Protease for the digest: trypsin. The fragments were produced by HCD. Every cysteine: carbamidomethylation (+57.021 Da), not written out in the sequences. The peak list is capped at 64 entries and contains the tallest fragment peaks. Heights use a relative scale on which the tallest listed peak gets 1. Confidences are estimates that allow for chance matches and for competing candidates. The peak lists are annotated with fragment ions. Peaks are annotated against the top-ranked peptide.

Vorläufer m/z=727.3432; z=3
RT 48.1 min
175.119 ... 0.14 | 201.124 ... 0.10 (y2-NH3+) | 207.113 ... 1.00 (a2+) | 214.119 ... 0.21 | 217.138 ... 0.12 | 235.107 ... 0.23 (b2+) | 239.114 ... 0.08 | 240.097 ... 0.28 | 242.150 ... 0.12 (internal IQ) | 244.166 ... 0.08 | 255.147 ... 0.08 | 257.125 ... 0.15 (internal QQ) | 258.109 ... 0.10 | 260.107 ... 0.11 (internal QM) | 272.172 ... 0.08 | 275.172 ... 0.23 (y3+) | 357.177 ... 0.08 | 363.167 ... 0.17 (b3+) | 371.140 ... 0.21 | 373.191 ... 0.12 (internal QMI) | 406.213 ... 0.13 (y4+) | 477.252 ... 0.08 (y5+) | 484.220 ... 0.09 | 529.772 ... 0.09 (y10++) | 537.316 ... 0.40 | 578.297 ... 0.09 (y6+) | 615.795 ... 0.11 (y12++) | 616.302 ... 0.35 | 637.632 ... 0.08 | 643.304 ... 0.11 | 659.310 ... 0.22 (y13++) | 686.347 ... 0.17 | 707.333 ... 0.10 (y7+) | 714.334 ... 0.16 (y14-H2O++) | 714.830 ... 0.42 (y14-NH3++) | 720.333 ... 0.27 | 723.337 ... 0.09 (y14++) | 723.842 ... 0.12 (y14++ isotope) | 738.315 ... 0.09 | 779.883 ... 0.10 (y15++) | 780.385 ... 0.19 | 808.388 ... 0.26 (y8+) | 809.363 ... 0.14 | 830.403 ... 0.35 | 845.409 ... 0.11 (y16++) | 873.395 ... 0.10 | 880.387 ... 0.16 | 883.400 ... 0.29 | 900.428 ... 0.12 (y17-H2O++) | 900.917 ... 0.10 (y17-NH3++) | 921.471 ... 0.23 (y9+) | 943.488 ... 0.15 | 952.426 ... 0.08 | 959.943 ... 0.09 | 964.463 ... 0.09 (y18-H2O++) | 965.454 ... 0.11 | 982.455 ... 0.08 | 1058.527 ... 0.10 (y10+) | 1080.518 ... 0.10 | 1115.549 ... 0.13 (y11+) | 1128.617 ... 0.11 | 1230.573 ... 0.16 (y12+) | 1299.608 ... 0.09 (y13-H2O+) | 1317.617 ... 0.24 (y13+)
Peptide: SFQQMIQSN[Deamidated]GHLTETAMGAK [0.99]
Modifications: deamidation on N9; Elemental formula: C91H146N26O32S2; Calculated monoisotopic mass: 2179.0038 Da; Explained intensity: 53%; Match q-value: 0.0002; Order not fixed by the main ion series: S1-F2, G18-K20